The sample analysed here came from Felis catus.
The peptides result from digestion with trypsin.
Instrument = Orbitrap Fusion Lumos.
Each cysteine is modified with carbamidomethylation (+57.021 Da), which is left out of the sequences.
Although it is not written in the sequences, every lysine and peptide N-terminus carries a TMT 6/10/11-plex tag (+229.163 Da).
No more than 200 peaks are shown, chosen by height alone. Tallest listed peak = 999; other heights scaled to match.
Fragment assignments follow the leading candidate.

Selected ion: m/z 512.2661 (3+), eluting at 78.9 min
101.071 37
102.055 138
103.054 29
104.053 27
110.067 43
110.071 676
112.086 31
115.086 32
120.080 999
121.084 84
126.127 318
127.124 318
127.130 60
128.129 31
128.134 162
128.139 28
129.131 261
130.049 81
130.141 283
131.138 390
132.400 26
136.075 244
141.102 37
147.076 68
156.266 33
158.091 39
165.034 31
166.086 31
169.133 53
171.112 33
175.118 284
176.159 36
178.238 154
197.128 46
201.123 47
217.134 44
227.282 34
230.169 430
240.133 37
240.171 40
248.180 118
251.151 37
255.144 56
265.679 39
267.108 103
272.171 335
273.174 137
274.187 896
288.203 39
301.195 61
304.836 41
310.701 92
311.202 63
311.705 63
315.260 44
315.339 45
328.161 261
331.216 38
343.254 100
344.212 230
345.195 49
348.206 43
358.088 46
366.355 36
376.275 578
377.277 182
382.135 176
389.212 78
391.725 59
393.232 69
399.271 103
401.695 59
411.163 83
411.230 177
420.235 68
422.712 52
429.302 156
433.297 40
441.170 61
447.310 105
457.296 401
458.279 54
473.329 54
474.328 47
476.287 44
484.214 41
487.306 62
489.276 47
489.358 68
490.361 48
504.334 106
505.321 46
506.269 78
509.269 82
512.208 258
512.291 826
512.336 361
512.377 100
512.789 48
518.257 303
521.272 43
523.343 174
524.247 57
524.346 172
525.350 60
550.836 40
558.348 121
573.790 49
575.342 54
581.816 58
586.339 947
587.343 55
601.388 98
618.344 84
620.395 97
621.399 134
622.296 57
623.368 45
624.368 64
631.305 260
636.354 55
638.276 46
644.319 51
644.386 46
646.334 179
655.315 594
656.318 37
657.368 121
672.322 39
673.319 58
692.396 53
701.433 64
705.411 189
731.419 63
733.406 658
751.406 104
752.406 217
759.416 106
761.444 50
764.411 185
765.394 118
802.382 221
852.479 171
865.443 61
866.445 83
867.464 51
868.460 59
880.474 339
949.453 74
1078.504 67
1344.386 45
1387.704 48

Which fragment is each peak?
  102.055 Imm-E
  110.071 Imm-H
  112.086 Imm-R-NH3
  120.080 Imm-F
  121.084 Imm-F isotope
  126.127 reporter ion
  127.124 reporter ion
  127.130 reporter ion
  128.129 reporter ion
  128.134 reporter ion
  128.139 reporter ion
  129.131 reporter ion
  130.141 reporter ion
  131.138 reporter ion
  158.091 y1-NH3
  175.118 y1
  230.169 cleaved tag
  267.108 internal HE
  274.187 y2
  328.161 y5²⁺
  344.212 b1
  382.135 internal HED
  389.212 y3
  401.695 y6²⁺
  429.302 a2
  457.296 b2
  509.269 b6²⁺
  518.257 y4
  558.348 a3
  573.790 b7²⁺
  586.339 b3
  587.343 b3 isotope
  622.296 b8-H2O²⁺
  631.305 b8²⁺
  655.315 y5
  656.318 y5 isotope
  672.322 b9-NH3²⁺
  705.411 a4
  733.406 b4
  802.382 y6
  852.479 a5
  880.474 b5
  949.453 y7

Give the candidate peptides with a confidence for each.
NLEFFHEDVR
Estimated probability: 99%